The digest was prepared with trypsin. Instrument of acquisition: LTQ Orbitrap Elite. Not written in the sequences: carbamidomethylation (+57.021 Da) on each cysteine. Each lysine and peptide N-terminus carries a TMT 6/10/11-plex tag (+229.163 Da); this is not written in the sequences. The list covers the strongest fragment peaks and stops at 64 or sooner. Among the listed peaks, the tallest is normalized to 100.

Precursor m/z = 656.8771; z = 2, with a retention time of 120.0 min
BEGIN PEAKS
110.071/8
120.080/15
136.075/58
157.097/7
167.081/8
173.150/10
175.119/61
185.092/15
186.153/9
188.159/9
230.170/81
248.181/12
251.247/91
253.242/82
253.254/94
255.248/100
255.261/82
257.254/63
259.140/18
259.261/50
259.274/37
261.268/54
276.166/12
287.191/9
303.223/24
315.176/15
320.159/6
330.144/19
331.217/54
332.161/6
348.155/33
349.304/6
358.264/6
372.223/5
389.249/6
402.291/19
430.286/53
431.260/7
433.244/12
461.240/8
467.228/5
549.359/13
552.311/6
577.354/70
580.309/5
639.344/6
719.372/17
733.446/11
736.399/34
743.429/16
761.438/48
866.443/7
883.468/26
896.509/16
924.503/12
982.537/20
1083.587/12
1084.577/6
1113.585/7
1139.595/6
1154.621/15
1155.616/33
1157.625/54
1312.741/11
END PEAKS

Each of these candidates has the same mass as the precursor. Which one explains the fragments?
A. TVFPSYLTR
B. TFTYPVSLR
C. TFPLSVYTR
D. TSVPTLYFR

A, sequence TVFPSYLTR. Matched b and y ions by option: 13 for A, 3 for B, 4 for C and 3 for D.

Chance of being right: 99%
Fragment ions:
  120.080 imm(F)
  136.075 imm(Y)
  175.119 y1
  230.170 whole tag
  259.140 y2-NH3
  276.166 y2
  303.223 a1
  330.144 PSY-H2O internal
  331.217 b1
  332.161 FPS internal
  348.155 PSY internal
  372.223 y3-NH3
  389.249 y3
  402.291 a2
  430.286 b2
  461.240 PSYL internal
  549.359 a3
  552.311 y4
  577.354 b3
  639.344 y5
  719.372 y6-NH3
  733.446 a5
  736.399 y6
  743.429 b5-H2O
  761.438 b5
  866.443 y7-NH3
  883.468 y7
  896.509 a6
  924.503 b6
  982.537 y8
  1312.741 p